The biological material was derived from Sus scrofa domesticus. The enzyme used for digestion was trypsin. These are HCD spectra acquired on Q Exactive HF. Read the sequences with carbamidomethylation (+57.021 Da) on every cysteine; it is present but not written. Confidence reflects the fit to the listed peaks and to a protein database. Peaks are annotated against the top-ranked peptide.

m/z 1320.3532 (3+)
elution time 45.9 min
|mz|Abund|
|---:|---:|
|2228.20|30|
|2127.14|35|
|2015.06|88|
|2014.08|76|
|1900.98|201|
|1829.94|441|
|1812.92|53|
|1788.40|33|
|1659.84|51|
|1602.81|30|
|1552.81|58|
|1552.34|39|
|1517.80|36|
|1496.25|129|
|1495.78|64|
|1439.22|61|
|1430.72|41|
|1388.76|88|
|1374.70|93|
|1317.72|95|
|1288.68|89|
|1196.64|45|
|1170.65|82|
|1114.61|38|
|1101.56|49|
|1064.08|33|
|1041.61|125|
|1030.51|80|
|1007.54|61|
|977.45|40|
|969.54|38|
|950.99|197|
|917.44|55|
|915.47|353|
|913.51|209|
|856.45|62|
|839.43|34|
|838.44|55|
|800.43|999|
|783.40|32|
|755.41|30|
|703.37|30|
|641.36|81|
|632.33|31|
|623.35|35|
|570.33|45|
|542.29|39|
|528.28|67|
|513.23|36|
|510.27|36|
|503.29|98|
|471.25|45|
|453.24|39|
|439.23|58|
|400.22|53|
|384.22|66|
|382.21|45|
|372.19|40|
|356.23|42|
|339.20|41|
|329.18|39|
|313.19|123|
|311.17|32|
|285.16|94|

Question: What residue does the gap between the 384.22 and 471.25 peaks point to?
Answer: The gap is 87.03, which matches serine (S), residue mass 87.03.

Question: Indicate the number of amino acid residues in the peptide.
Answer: 38 residues in total.

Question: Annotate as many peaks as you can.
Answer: 503.29 [y4] | 632.33 [y5 +E] | 703.37 [y6 +A] | 800.43 [y7 +P] | 913.51 [y8 +I] | 1041.61 [y9 +K] | 1170.65 [y10 +E] | 1317.72 [y11 +F] | 1388.76 [y12 +A] | 1517.80 [y13 +E] | 1829.94 [y16 +PTN] | 915.47 [y16(2+)] | 1900.98 [y17 +A] | 950.99 [y17(2+)] | 2014.08 [y18 +L] | 1007.54 [y18(2+)] | 2127.14 [y19 +L] | 1064.08 [y19(2+)] | 2228.20 [y20 +T] | 1114.61 [y20(2+)] | 1288.68 [y23(2+) +GQY] | 1374.70 [y25(2+) +GD] | 1439.22 [y26(2+) +E] | 1602.81 [y29(2+) +TLL] | 1659.84 [y30(2+) +N] | 1788.40 [y33(2+) +SGL] | 313.19 [b4] | 384.22 [b5 +A] | 471.25 [b6 +S] | 528.28 [b7 +G] | 641.36 [b8 +L] | 755.41 [b9 +N] | 856.45 [b10 +T] | 969.54 [b11 +L] | 783.40 [y7-NH3] | 1812.92 [y16-NH3] | 1430.72 [y26-NH3(2+)] | 453.24 [b6-H2O] | 510.27 [b7-H2O] | 623.35 [b8-H2O] | 838.44 [b10-H2O] | 839.43 [b10-NH3] | 356.23 [a5] | 285.16 [internal GLN] | 311.17 [internal LNT-H2O] | 329.18 [internal LNT] | 372.19 [internal SGLN] | 513.23 [internal PTNEA]

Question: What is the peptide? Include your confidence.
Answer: AAVAASGLNTLLEGDGQYTLLAPTNEAFEKIPAETLNR
Match probability: 0.99

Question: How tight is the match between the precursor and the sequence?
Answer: The error is +1.4 ppm, given a calculated m/z of 1320.3514.

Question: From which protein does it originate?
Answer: Transforming growth factor-beta-induced protein ig-h3 (A0A480YJ30), residues 266 to 303; the same sequence is also encoded elsewhere (other genes: 13).

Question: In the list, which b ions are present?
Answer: b4, b5, b6, b7, b8, b9, b10 and b11.

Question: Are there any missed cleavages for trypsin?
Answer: Missed cleavage count: 1; located after K30.